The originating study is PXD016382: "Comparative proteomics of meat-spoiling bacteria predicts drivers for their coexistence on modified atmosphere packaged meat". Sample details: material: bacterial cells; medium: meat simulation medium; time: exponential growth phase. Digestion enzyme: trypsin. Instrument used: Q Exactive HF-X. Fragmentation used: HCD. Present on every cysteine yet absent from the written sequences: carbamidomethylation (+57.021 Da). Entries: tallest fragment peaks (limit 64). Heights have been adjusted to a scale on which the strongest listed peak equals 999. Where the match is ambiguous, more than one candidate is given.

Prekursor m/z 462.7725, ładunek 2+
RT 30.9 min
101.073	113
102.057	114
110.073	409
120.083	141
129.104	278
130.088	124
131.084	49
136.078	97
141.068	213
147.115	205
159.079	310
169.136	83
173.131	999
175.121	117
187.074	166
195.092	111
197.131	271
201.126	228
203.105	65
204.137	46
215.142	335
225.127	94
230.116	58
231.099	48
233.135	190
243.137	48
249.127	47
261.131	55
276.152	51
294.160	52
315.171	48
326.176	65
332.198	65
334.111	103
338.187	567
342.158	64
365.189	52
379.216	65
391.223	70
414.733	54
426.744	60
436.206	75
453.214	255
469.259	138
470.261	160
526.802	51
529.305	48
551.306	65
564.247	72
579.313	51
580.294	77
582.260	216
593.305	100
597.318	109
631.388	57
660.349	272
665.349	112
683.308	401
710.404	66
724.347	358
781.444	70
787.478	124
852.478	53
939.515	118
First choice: HGVSVANLK
Posterior probability: 0.90
PTMs: none
Error: +12.5 ppm
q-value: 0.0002
Protein: Peptidoglycan hydrolase (RAK27_15350, A0AAW9KA68)
Organism: Carnobacterium maltaromaticum
Measured neutral mass: 923.530 Da
Order not shown by the fragments: S4-A6
Annotation: immonium H (110.073), y1-H2O (129.104), y1-NH3 (130.088), y1 (147.115), b2 (195.092), b6^2 (276.152), b3 (294.160), b6 (551.306), y6 (631.388), b7 (665.349), y8 (787.478)